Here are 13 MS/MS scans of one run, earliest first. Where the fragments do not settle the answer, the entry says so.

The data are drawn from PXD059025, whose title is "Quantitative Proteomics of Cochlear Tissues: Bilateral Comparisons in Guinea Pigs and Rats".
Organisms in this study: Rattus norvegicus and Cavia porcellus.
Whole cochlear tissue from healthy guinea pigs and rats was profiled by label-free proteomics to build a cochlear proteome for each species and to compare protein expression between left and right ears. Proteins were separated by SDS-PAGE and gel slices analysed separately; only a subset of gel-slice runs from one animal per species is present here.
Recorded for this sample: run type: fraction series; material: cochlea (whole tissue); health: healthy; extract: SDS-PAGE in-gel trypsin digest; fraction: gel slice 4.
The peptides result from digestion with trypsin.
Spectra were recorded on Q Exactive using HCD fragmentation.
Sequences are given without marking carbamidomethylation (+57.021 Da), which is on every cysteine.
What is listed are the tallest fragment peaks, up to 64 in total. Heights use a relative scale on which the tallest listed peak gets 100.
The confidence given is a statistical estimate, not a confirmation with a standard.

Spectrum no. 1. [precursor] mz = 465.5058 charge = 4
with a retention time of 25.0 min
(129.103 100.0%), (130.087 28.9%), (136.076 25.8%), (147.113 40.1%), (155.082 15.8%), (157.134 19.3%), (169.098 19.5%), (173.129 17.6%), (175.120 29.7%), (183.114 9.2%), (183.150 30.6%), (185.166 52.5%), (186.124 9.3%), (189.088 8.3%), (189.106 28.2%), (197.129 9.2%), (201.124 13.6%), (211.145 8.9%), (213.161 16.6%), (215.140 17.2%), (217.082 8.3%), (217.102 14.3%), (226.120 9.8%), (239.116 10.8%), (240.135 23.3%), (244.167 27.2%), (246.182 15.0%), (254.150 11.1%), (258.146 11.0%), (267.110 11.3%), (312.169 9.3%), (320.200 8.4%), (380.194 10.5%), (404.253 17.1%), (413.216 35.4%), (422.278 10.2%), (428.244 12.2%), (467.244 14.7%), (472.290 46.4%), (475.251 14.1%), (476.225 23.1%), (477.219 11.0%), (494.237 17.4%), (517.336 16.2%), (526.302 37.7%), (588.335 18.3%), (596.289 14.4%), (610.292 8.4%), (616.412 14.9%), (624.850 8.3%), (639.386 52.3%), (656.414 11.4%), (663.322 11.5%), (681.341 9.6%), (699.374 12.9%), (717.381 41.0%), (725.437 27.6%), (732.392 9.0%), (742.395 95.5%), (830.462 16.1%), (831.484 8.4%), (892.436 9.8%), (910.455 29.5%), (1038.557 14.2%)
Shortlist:
* QAGPASVPLKTEEEFKK, probability 0.90
Fragment annotation: y1 +K (147.113) | y3 +FK (422.278) | y7 (910.455) | y8 +K (1038.557) | y10^2 +PL (624.850) | y15^2 (830.462) | y1-H2O (129.103) | y1-NH3 (130.087) | y7-H2O (892.436) | b3-H2O (239.116) | b6-H2O (494.237)

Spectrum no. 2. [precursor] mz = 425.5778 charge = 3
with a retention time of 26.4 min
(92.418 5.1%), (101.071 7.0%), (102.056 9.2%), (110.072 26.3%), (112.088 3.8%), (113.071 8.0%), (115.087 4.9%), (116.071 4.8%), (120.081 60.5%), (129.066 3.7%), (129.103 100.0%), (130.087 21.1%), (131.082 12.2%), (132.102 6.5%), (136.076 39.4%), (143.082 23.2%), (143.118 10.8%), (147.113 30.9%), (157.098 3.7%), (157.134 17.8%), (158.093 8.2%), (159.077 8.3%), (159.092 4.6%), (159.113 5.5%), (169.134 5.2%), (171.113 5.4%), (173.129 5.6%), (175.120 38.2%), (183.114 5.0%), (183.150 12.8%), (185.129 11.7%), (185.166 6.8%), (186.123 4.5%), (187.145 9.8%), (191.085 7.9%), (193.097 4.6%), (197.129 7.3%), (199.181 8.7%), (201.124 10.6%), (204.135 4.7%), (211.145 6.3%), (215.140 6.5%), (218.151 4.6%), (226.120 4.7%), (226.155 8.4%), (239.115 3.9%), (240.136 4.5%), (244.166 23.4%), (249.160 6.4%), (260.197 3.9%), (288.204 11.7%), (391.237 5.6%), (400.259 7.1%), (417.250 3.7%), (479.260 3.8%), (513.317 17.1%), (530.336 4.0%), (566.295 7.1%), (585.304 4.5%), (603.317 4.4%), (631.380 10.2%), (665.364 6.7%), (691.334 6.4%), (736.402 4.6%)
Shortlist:
* GTGKPLEINFAK, probability 0.90
Fragment annotation: y1 +K (147.113) | y2 +A (218.151) | y3^2 +F (183.114) | y4 +N (479.260) | y4^2 (240.136) | b2 +GT (159.077) | y1-H2O (129.103) | y1-NH3 (130.087) | y2-NH3 (201.124) | b7-H2O (665.364) | a2 (131.082) | imm E (102.056) | imm F (120.081)

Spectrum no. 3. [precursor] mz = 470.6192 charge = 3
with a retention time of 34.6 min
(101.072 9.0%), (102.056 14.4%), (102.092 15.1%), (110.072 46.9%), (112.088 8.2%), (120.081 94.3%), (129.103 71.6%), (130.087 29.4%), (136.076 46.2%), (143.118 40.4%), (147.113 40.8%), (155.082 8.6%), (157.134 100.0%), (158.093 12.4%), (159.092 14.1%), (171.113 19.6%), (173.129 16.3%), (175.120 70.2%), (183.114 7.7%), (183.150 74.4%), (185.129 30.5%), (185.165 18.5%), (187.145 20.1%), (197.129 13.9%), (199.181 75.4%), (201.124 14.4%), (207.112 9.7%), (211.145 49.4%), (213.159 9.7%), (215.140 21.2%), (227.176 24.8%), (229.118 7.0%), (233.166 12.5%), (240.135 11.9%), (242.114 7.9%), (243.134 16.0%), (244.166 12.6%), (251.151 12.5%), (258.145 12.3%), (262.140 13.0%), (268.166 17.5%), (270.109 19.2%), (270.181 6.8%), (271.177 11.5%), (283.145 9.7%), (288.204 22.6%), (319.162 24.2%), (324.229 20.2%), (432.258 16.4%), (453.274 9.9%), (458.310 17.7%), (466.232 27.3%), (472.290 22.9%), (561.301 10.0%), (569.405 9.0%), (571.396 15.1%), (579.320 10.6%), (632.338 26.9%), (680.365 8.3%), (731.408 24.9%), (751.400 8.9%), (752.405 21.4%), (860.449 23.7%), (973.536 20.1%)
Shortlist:
* ILPLLEVAEKER, probability 0.99
Fragment annotation: y1 +R (175.120) | y3 +KE (432.258) | y4 +E (561.301) | y5 +A (632.338) | y6 +V (731.408) | y7 +E (860.449) | y8 +L (973.536) | b2 +IL (227.176) | b3 +P (324.229) | y1-NH3 (158.093) | a2 (199.181) | int(PLLE) (453.274) | imm E (102.056) | imm R-NH3 (112.088)

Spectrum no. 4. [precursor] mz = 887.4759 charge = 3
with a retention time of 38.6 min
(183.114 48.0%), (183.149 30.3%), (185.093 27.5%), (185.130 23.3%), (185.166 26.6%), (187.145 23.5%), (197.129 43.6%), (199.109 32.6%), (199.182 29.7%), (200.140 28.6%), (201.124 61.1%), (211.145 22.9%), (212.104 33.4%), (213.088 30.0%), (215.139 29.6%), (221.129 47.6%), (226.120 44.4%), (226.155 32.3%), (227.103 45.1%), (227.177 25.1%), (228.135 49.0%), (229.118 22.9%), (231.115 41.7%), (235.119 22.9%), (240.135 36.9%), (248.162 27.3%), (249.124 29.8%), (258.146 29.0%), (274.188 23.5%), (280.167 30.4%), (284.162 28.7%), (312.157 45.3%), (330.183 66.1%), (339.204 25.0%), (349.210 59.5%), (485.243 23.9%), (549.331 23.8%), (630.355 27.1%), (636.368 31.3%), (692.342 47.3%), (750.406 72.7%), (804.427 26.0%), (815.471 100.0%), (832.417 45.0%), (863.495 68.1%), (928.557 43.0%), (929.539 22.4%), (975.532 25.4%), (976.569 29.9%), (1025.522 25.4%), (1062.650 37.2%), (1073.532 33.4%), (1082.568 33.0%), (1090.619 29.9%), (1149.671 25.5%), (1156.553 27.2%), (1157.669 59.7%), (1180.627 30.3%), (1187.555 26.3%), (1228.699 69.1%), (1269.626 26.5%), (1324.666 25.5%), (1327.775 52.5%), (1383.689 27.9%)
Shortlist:
* ISTPVDINNRDTMLNIINSSITTK, probability 0.90
Fragment annotation: y2 +TK (248.162) | y3 +T (349.210) | y5 +SI (549.331) | y6 +S (636.368) | y7 +N (750.406) | y8 +I (863.495) | y9 +I (976.569) | y10 +N (1090.619) | b2 +IS (201.124) | y19-NH3^2 (1073.532) | b2-H2O (183.114) | b3-H2O (284.162) | int(PVD) (312.157)

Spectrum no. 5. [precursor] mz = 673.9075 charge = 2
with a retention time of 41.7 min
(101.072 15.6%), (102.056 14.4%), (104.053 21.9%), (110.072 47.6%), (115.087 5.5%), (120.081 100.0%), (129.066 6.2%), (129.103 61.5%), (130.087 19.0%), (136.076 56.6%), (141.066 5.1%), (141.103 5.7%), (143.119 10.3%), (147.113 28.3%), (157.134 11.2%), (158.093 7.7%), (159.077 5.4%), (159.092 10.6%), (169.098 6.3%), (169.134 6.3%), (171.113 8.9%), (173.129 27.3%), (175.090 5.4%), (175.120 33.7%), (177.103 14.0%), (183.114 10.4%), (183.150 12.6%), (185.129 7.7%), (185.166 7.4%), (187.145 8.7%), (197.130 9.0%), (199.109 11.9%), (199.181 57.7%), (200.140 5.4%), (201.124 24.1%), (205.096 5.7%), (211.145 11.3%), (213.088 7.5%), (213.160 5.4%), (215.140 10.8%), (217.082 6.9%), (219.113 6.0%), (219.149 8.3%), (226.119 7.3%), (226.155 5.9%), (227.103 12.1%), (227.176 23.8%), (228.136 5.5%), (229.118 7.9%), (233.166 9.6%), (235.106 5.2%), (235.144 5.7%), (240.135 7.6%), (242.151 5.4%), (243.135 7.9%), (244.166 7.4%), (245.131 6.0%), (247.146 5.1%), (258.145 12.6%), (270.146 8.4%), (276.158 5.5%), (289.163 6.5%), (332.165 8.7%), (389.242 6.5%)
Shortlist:
* LLSSLSMLLLEK, probability 0.90
Fragment annotation: y1 +K (147.113) | y2 +E (276.158) | y3 +L (389.242) | b2 +LL (227.176) | y1-H2O (129.103) | y1-NH3 (130.087) | y2-H2O (258.145) | a2 (199.181) | imm E (102.056) | imm M (104.053)

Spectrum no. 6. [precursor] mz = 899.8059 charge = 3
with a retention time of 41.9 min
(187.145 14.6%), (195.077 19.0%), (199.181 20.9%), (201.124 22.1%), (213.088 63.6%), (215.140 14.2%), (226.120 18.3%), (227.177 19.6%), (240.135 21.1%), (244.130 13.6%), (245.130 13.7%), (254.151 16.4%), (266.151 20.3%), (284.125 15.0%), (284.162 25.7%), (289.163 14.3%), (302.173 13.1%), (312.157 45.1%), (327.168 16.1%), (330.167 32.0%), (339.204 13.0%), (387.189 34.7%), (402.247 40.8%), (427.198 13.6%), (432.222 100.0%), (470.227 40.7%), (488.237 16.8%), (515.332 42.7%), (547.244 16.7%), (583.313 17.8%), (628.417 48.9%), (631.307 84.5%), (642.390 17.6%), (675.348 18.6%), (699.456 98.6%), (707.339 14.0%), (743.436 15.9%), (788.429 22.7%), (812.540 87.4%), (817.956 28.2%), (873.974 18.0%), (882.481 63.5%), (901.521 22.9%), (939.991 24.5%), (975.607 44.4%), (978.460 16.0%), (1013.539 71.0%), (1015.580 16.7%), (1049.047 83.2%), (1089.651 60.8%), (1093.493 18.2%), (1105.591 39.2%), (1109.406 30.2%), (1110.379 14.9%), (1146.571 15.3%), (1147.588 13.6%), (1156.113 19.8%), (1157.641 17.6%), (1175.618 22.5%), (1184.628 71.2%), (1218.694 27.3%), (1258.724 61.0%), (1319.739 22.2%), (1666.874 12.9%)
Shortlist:
* [Acetyl]-TSVGTLAFDEYGRPFLIIKDQER, probability 0.99
Fragment annotation: y3 +QER (432.222) | y4 +D (547.244) | y5 +K (675.348) | y6 +I (788.429) | y7 +I (901.521) | y10 +PFL (1258.724) | y13^2 +YGR (817.956) | y14^2 +E (882.481) | y15^2 +D (939.991) | y16^2 +F (1013.539) | y17^2 +A (1049.047) | y18^2 +L (1105.591) | y19^2 +T (1156.113) | y20^2 +G (1184.628) | b3 +[Acetyl]-TSV (330.167) | b4 +G (387.189) | b5 +T (488.237) | y14-NH3^2 (873.974) | y19-NH3^2 (1147.588) | y20-H2O^2 (1175.618) | b2-H2O (213.088) | b3-H2O (312.157) | b5-H2O (470.227) | b6-H2O (583.313) | a3 (302.173) | int(TL-CO) (187.145) | int(LI-CO) (199.181) | int(TL) (215.140) | int(LI) (227.177) | int(KD) (244.130) | int(PF) (245.130)

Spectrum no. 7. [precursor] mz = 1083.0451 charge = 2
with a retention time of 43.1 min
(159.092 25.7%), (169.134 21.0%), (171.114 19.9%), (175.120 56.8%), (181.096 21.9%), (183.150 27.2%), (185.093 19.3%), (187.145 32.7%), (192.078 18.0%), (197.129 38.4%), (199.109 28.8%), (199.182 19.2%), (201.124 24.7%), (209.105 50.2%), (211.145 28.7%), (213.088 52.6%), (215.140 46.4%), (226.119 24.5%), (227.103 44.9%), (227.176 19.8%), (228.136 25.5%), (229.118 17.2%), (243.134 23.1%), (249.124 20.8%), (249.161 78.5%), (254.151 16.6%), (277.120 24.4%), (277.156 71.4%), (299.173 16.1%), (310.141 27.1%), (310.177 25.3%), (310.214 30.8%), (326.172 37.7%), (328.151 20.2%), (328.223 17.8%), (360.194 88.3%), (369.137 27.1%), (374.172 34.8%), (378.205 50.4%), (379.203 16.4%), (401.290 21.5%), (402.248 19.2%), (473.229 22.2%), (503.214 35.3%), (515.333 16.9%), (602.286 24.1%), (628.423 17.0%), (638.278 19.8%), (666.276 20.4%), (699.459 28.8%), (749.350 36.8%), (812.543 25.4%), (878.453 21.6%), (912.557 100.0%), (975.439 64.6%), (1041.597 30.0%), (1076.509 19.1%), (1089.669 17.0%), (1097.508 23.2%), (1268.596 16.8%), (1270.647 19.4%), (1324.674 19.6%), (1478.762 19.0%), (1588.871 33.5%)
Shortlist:
* YLTLLNAWNTPEFEYYK, probability 0.90
Fragment annotation: y2 +YK (310.177) | y4 +EY (602.286) | y5 +F (749.350) | y7 +PE (975.439) | y8 +T (1076.509) | b2 +YL (277.156) | b3 +T (378.205) | b3-H2O (360.194) | b11-NH3 (1270.647) | a2 (249.161) | int(LNA) (299.173) | int(TPE-H2O) (310.141) | int(LTL-H2O) (310.214) | int(TPE) (328.151) | int(LTL) (328.223) | int(PEF) (374.172) | int(PEFE) (503.214) | int(PEFEY) (666.276) | imm W (159.092)

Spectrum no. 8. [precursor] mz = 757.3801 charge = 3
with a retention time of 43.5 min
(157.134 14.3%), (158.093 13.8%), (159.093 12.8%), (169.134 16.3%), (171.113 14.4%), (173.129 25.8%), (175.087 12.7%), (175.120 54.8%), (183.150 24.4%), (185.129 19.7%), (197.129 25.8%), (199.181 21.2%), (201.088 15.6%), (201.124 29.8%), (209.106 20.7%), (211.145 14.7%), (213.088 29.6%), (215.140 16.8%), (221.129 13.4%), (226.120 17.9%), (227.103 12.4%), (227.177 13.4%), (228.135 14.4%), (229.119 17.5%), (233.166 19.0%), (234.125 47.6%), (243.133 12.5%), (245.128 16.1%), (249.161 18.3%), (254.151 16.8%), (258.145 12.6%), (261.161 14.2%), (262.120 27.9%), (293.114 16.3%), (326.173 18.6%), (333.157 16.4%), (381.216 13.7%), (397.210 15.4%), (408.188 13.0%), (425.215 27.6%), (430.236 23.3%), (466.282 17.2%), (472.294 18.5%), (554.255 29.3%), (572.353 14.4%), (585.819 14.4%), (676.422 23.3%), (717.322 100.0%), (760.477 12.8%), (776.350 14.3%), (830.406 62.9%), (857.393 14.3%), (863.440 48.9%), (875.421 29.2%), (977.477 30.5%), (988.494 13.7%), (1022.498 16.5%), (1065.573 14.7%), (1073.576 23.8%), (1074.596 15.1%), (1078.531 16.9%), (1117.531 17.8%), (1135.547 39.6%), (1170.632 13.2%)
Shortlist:
* NFAEAKDVFLGTFLYEYSR, probability 0.99
Fragment annotation: y1 +R (175.120) | y3 +YS (425.215) | y4 +E (554.255) | y5 +Y (717.322) | y6 +L (830.406) | y7 +F (977.477) | y8 +T (1078.531) | y9 +G (1135.547) | b2 +NF (262.120) | b3 +A (333.157) | b8 (875.421) | b9 +F (1022.498) | y1-NH3 (158.093) | y2-NH3 (245.128) | y3-NH3 (408.188) | y9-H2O (1117.531) | a2 (234.125) | int(LG) (171.113) | int(AE) (201.088) | int(FL-CO) (233.166) | int(FL) (261.161) | int(YE) (293.114)

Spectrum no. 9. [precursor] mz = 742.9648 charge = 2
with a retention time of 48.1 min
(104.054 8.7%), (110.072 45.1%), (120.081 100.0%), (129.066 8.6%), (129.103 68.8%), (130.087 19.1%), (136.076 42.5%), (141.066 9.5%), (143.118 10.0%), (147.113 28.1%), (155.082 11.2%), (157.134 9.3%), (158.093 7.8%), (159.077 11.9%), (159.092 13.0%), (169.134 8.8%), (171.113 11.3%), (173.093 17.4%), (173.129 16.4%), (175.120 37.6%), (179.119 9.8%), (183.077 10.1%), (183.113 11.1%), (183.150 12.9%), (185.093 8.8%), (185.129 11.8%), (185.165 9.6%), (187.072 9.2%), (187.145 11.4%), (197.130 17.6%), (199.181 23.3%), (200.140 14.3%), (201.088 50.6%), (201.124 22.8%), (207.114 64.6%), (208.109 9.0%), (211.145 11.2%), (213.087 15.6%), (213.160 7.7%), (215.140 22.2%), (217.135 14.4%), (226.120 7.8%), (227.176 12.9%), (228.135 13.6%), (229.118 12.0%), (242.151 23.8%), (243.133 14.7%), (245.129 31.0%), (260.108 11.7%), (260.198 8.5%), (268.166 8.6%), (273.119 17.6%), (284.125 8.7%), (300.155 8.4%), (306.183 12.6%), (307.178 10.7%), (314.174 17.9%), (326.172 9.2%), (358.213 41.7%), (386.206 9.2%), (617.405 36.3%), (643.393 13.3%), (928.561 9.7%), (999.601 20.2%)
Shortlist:
* EALLQVTIPFLLK, probability 0.90
Fragment annotation: y1 +K (147.113) | y2 +L (260.198) | y5 +PFL (617.405) | b2 +EA (201.088) | b3 +L (314.174) | y1-H2O (129.103) | y1-NH3 (130.087) | b2-H2O (183.077) | a2 (173.093) | int(IPF) (358.213) | imm F (120.081)

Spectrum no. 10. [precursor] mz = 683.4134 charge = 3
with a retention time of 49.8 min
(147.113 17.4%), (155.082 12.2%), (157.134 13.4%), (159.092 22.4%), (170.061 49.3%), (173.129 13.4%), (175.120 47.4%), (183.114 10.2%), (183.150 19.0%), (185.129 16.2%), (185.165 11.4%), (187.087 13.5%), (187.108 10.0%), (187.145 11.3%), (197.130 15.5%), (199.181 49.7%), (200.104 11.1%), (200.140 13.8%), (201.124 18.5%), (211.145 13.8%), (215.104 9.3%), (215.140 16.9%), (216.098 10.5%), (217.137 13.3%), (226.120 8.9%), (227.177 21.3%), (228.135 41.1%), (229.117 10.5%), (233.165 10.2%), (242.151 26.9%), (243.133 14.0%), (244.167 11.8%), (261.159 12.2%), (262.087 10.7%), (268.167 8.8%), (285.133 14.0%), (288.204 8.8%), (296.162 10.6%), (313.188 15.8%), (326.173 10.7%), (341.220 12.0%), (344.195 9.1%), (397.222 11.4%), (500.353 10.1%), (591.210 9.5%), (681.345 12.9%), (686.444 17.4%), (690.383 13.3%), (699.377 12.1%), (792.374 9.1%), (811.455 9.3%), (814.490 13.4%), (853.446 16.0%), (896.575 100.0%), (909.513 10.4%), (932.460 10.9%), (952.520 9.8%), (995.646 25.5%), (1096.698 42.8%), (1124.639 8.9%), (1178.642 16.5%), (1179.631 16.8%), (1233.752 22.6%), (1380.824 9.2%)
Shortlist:
* ILQALEFHTVPLWLLVR, probability 0.99
Fragment annotation: y1 +R (175.120) | y4 +LLV (500.353) | y5 +W (686.444) | y7 +PL (896.575) | y8 +V (995.646) | y9 +T (1096.698) | y10 +H (1233.752) | y11 +F (1380.824) | b2 +IL (227.177) | a2 (199.181) | int(LQA) (313.188) | int(PLW) (397.222) | imm W (159.092)

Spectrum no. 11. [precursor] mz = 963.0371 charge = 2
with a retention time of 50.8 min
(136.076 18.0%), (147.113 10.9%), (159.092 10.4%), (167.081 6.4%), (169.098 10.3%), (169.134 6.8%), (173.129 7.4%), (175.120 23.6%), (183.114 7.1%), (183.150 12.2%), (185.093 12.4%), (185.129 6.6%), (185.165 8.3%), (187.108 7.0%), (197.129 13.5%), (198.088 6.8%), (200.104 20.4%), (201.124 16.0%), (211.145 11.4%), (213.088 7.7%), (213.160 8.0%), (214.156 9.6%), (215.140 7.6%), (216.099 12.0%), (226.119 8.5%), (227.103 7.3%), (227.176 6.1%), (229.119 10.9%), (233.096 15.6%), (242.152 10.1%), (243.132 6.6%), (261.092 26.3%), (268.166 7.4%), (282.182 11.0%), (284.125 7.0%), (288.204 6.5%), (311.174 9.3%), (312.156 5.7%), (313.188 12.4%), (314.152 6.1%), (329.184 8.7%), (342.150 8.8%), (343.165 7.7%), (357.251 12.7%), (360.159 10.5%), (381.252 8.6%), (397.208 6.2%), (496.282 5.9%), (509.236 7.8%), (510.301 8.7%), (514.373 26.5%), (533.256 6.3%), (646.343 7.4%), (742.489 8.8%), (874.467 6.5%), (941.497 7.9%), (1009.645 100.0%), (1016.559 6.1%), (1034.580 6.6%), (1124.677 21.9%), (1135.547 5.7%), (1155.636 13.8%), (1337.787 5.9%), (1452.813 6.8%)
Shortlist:
* EMVLDNVDPAVLDLILR, probability 0.99
Fragment annotation: y1 +R (175.120) | y2 +L (288.204) | y4 +LI (514.373) | y6 +LD (742.489) | y9 +PAV (1009.645) | y10 +D (1124.677) | y12 +NV (1337.787) | y13 +D (1452.813) | b2 +EM (261.092) | b3 +V (360.159) | b3-H2O (342.150) | a2 (233.096) | int(PAV) (268.166) | int(DPA) (284.125) | int(VDP) (312.156) | int(LDN) (343.165) | int(PAVL) (381.252) | int(PAVLD) (496.282)
Probably mixed in: QLSQSLLPAIVELAEDAK, charge 2, m/z 963.04; its peaks: y1 (147.113) | b2 (242.152) | b3 (329.184) | y5 (533.256) | y6 (646.343) | y11 (1155.636)

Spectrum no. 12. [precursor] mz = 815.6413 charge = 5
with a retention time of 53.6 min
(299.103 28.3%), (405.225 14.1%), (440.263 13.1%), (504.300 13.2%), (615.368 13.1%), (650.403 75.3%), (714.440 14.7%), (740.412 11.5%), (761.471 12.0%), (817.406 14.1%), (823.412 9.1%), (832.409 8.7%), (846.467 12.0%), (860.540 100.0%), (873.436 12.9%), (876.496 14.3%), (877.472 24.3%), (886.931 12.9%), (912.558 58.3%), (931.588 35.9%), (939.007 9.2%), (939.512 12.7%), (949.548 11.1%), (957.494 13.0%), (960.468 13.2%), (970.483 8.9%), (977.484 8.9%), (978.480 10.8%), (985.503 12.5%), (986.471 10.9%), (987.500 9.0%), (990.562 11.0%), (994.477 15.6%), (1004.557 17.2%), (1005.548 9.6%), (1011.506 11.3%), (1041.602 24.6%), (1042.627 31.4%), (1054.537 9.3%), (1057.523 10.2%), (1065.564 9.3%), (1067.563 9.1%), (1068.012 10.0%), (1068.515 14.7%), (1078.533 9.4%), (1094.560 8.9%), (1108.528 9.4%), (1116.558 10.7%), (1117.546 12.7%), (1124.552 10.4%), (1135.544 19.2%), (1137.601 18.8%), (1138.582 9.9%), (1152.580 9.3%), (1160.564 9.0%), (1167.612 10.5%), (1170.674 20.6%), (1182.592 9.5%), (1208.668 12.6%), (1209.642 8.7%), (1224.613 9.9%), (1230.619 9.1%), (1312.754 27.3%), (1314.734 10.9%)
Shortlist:
* DLNTFSATDLKDLSSHQVNEFLAQVLQQAPLPLGHVK, probability 0.60
Fragment annotation: y4 (440.263) | y6 +PL (650.403) | y8 +PL (860.540) | y9 +A (931.588) | b10 (1078.533) | b16^2 (873.436) | b20^2 (1108.528) | y10-NH3 (1042.627) | y11-NH3 (1170.674) | b18-NH3^2 (978.480) | int(PLGH) (405.225) | int(PLPLGH) (615.368)

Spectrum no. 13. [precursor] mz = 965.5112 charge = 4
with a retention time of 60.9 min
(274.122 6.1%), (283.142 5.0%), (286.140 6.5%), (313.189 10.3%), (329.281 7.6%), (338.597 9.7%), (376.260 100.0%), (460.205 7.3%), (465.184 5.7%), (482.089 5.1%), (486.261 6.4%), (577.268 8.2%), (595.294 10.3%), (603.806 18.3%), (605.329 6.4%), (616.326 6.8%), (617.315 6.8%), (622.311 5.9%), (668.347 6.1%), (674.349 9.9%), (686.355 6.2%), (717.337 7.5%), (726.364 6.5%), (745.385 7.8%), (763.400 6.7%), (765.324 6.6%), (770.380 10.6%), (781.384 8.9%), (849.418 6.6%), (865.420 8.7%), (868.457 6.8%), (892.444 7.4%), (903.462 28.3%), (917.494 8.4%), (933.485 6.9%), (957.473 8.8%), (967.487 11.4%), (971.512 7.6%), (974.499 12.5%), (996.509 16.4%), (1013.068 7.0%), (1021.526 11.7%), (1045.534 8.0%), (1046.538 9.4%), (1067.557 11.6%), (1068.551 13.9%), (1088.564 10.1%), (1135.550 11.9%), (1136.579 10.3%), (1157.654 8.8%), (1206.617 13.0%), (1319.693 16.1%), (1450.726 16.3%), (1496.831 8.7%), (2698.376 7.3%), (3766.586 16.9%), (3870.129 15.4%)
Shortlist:
* SWAGAIHAQVNALMPWVKDELQALLAAAGTAGNQDIK, probability 0.90
Fragment annotation: y5 (617.315) | y6 +G (674.349) | y7 +A (745.385) | y9 +GT (903.462) | y10 +A (974.499) | y11 +A (1045.534) | b2 +SW (274.122) | b10 (1021.526) | b11 +N (1135.550) | b12 +A (1206.617) | b12^2 (603.806) | b13 +L (1319.693) | b14 +M (1450.726) | y4-NH3 (486.261) | y10-NH3 (957.473) | b12-NH3^2 (595.294) | int(LQA) (313.189) | y11+i (1046.538)